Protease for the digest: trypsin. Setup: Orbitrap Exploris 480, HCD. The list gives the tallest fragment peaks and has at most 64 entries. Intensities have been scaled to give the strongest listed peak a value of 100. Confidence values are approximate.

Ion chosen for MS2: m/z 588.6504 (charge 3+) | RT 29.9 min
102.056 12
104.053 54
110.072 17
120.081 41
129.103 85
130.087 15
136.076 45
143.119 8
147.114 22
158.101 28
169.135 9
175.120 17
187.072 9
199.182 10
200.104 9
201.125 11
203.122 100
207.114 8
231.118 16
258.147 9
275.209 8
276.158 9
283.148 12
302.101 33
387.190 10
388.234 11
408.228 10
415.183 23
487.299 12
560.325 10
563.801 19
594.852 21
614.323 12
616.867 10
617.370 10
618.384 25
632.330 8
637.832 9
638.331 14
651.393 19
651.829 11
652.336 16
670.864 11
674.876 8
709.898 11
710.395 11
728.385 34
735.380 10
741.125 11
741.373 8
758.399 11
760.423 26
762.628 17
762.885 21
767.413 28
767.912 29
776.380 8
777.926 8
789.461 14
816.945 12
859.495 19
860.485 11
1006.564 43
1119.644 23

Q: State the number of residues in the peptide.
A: 15 residues in total.

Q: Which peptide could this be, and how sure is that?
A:
  MVDADILFVKQVEEK [99%]

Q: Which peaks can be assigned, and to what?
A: 203.12 (a2), 129.10 (y1-H2O), 104.05 (immonium M), 1006.56 (y8), 120.08 (immonium F), 302.10 (int(DAD)), 767.91 (y13^2 iso1), 767.41 (y13^2), 760.42 (y6), 1119.64 (y9), 415.18 (int(DADI)), 147.11 (y1), 859.50 (y7), 231.12 (b2), 130.09 (y1-NH3), 102.06 (immonium E), 816.95 (y14^2), 614.32 (y5-H2O), 758.40 (y13-H2O^2), 710.40 (y12^2 iso1), 709.90 (y12^2), 617.37 (y10^2 iso1), 560.33 (y9^2), 387.19 (y3-H2O), 616.87 (y10^2), 276.16 (y2), 187.07 (int(DA)), 258.15 (y2-H2O), 632.33 (y5)

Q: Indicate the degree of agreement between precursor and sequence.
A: The calculated value is m/z 588.6465, and the resulting error is +6.7 ppm.

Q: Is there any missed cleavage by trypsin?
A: 1 left uncut: after K10.